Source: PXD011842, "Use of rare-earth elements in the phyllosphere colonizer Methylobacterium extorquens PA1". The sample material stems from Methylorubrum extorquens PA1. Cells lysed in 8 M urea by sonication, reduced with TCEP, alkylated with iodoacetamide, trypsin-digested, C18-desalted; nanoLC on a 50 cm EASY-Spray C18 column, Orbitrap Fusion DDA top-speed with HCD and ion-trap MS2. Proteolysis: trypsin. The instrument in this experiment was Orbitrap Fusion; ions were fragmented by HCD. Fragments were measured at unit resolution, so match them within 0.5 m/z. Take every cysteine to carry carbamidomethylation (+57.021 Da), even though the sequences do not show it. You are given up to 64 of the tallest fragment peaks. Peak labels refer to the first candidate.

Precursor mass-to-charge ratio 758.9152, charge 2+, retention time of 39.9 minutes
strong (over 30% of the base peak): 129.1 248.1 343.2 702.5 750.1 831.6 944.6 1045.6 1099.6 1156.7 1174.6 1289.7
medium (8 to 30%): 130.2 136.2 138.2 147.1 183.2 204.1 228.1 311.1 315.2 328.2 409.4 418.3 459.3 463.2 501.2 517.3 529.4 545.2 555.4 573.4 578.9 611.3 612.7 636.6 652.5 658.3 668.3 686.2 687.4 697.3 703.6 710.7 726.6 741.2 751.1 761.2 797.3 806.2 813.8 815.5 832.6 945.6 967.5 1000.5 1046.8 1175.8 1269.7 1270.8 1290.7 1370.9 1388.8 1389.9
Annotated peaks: y1-H2O at 129.1, y1 at 147.1, b2 at 228.1, y2 at 248.1, a3 at 315.2, b3 at 343.2, y4 at 418.3, y5 at 517.3, b5 at 573.4, b12++ or y12-H2O++ at 578.9, a6 at 658.3, b6-H2O at 668.3, y8 at 702.5, y8 M+1 at 703.6, parent-H2O++ at 750.1, b7 at 815.5, y9 at 831.6, y9 M+1 at 832.6, y10 at 944.6, y10 M+1 at 945.6, b10 at 1000.5, y11 at 1045.6, y11 M+1 at 1046.8, b11 at 1099.6, b12 at 1156.7, y12 at 1174.6, y12 M+1 at 1175.8, b13 at 1269.7, b13 M+1 at 1270.8, y13 at 1289.7, y13 M+1 at 1290.7, y14 at 1388.8, y14 M+1 at 1389.9
Possible peptides:
#1 KVDETLEGGAVGLTK (0.99)
Chemical formula: C65H113N17O24
Calculated mass: 1515.8144 Da
Precursor error: +0.9 ppm
Intensity explained: 72%
Protein match: Small ribosomal subunit protein uS2 (rpsB, A9W4G3)
Measured neutral mass: 1515.816 Da
Stretches of unproven order: G8-A10